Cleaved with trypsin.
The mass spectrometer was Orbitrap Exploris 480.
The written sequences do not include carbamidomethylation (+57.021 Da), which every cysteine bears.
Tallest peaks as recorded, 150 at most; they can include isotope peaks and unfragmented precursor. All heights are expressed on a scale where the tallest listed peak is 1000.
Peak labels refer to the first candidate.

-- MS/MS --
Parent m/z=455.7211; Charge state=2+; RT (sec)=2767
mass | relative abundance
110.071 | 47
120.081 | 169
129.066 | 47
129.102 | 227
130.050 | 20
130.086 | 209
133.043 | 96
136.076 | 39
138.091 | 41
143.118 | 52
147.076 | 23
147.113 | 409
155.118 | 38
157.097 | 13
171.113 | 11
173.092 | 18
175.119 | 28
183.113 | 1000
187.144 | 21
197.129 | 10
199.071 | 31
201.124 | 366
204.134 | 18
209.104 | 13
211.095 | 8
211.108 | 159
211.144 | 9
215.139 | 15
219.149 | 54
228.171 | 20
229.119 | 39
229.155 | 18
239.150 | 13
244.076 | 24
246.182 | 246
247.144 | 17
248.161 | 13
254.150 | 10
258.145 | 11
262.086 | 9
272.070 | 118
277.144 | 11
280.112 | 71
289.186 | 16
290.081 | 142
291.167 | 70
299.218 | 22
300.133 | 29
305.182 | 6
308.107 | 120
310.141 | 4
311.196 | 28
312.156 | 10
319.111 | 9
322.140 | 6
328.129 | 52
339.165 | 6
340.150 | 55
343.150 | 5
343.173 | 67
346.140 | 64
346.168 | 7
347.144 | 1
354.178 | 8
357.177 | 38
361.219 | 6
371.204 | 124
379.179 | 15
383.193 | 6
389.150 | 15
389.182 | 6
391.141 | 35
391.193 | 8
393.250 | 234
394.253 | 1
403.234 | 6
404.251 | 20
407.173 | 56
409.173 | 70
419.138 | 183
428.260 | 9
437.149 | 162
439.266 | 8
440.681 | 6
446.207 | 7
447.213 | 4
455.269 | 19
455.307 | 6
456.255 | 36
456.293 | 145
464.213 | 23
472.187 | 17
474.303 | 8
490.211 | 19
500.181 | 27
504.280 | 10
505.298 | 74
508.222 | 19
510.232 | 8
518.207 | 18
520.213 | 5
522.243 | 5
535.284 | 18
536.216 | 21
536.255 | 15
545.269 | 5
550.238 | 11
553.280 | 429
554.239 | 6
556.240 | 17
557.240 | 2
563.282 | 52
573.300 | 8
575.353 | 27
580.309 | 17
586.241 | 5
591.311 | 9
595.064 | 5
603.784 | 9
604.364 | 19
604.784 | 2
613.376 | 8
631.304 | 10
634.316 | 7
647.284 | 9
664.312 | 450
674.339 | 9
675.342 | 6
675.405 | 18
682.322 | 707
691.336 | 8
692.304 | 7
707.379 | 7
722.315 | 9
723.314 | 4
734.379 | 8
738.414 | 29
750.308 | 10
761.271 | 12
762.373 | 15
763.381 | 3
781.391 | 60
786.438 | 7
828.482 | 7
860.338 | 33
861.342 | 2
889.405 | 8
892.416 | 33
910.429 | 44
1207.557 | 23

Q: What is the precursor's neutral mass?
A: The value is 909.428 Da, the product of (m/z − 1.00728) and 2.

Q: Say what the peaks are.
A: y1 (147.113) | y2 (246.182) | y3 (393.250) | y4 (553.280) | y4²⁺ (277.144) | y5 (682.322) | y6 (781.391) | b2 (229.119) | y1-H2O (129.102) | y1-NH3 (130.086) | y2-H2O (228.171) | y2-NH3 (229.155) | y4-NH3 (536.255) | y5-H2O (664.312) | b2-H2O (211.108) | b3-H2O (340.150) | b4-H2O (500.181) | a2 (201.124) | prec (910.429) | internal FV-CO (219.149) | internal FV (247.144) | internal EC-CO (262.086) | internal EC-H2O (272.070) | internal CF-CO (280.112) | internal EC (290.081) | internal CF (308.107) | internal VEC (389.150) | internal CFV (407.173) | internal ECF-H2O (419.138) | internal ECF (437.149) | internal VECF (536.216) | immonium F (120.081) | immonium C(cam) (133.043) | y3 isotope (394.253)

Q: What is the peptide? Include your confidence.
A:
- EVECFVK (firm)

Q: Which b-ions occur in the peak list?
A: b2.

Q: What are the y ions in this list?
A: y1, y2, y3, y4, y5 and y6.

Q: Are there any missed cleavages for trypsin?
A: It has none.

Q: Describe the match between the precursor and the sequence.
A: Expected m/z 455.7206; deviation +1.1 ppm.